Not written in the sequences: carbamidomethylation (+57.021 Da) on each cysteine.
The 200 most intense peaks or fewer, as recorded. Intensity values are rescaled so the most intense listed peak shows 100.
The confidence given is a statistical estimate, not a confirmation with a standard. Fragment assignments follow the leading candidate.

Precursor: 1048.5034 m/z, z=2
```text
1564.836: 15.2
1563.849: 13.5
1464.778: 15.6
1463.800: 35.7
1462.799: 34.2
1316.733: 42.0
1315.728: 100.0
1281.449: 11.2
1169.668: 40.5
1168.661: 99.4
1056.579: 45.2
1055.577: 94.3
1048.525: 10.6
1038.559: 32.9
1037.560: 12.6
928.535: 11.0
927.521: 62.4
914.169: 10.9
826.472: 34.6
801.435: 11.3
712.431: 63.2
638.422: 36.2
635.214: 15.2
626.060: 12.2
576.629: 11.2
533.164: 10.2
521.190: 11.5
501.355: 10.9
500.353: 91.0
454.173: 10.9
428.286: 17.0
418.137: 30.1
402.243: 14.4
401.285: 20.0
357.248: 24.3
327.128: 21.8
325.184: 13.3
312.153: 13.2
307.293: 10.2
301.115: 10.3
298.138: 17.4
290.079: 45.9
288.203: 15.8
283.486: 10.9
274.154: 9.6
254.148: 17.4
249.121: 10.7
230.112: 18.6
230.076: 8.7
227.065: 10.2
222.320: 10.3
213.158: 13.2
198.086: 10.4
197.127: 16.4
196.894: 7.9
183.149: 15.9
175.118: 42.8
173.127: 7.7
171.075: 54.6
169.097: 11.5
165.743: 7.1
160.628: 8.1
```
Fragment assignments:
y1: 175.118
internal VL: 213.158
internal QT: 230.112
internal TF: 249.121
y2: 288.203
b2: 290.079
internal PDV: 312.153
internal NPD: 327.128
y3: 401.285
b3: 418.137
y4: 500.353
y4 isotope: 501.355
b4: 533.164
y6: 712.431
y7: 826.472
y8: 927.521
y9-H2O: 1037.560
y9-NH3: 1038.559
y9: 1055.577
y9 isotope: 1056.579
y10: 1168.661
y10 isotope: 1169.668
y11: 1315.728
y11 isotope: 1316.733
y12: 1462.799
y12 isotope: 1463.800
y13: 1563.849
Best candidate: [Carbamyl]-DMQDTFFIQTNPDVLLR
Confidence in the match: more likely than not

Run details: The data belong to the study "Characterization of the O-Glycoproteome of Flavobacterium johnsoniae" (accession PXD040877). This sample is of Flavobacterium johnsoniae UW101 origin. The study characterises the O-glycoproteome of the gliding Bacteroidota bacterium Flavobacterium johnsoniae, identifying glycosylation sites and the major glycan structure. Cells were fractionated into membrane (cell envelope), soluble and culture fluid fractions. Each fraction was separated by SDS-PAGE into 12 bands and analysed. Recorded for this sample: strain: UW101; material: soluble fraction; extract: SDS-PAGE gel bands, trypsin digest. Proteolytic enzyme: trypsin. The instrument was Orbitrap Fusion Lumos.